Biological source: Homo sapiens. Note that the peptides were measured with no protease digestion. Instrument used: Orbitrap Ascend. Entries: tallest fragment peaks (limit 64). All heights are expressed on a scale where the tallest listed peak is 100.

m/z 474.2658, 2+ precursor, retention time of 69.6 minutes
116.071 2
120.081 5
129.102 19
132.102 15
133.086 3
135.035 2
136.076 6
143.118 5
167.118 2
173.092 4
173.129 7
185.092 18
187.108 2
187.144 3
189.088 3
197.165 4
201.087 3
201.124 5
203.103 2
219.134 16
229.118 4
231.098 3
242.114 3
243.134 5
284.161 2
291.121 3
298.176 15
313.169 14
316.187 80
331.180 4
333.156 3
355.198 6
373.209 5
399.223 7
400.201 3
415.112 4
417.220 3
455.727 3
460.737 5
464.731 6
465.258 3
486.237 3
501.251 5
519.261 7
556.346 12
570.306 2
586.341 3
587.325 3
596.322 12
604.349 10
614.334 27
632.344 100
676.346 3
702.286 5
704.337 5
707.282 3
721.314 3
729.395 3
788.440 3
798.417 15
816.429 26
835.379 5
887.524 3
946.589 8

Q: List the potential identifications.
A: KMASTLPSL (0.99)

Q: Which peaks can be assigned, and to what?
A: 132.102 (y1); 219.134 (y2); 316.187 (y3); 331.180 (b3); 519.261 (b5); 632.344 (b6); 729.395 (b7); 816.429 (b8); 201.124 (y2-H2O); 298.176 (y3-H2O); 313.169 (b3-H2O); 400.201 (b4-H2O); 501.251 (b5-H2O); 614.334 (b6-H2O); 798.417 (b8-H2O); 604.349 (a6); 465.258 (prec-H2O 2+); 185.092 (internal PS); 189.088 (internal ST); 373.209 (internal ASTL); 399.223 (internal STLP)

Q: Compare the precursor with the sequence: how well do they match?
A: The error is +1.4 ppm, given a calculated m/z of 474.2652.

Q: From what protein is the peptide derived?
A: Forkhead box protein O1 (FOXO1, Q12778), residues 354 to 362.

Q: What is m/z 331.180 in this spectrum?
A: Identity of m/z 331.180: b3 - the first 3 residues (KMA), charge 1+.

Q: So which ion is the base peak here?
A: m/z 632.344 is labelled b6, which refers to the first 6 residues (KMASTL), charge 1+.